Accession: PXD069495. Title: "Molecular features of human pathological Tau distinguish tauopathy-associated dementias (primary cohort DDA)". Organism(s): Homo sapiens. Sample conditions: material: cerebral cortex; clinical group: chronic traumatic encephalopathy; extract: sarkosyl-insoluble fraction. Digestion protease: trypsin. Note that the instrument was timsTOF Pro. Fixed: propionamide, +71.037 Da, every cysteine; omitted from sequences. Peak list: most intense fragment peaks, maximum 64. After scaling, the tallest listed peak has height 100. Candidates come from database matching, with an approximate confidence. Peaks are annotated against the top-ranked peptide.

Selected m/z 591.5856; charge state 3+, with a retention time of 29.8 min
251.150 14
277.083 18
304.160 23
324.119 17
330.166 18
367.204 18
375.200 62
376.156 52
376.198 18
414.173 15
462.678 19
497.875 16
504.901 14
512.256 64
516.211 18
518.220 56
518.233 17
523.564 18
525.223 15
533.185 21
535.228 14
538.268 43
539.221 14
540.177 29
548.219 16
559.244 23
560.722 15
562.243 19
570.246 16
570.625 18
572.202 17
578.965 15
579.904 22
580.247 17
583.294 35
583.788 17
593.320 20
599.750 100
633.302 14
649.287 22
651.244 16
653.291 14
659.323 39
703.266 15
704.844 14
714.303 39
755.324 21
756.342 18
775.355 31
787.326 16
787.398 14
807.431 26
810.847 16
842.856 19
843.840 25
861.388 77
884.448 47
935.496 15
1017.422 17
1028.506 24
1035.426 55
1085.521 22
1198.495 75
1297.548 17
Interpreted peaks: 304.160 y2; 375.200 y3; 512.256 y4; 659.323 y5; 330.166 y5^2; 861.388 y7; 1035.426 y8; 518.220 y8^2; 1198.495 y9; 599.750 y9^2; 1297.548 y10; 649.287 y10^2; 787.326 y12^2; 756.342 y6-H2O; 1017.422 y8-H2O; 755.324 y12-CH4SO^2; 570.246 parent-CH4SO^3; 277.083 int. M[+15.9949]E; 376.156 int. M[+15.9949]EV; 540.177 int. YCSD
Possible identities: {"AQM[+15.9949]EVYCSDFHAER": "99%"}
Modifications: oxidation on M3; Elemental formula: C74H109N21O26S2; Precursor error: +3.1 ppm; Intensity explained: 48%; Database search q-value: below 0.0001; From protein: Optineurin (OPTN, Q96CV9); Protein positions: 466-479; Taxon: Homo sapiens; Order taken from the database: A1-Q2, M3-E4, S8-D9, E13-R14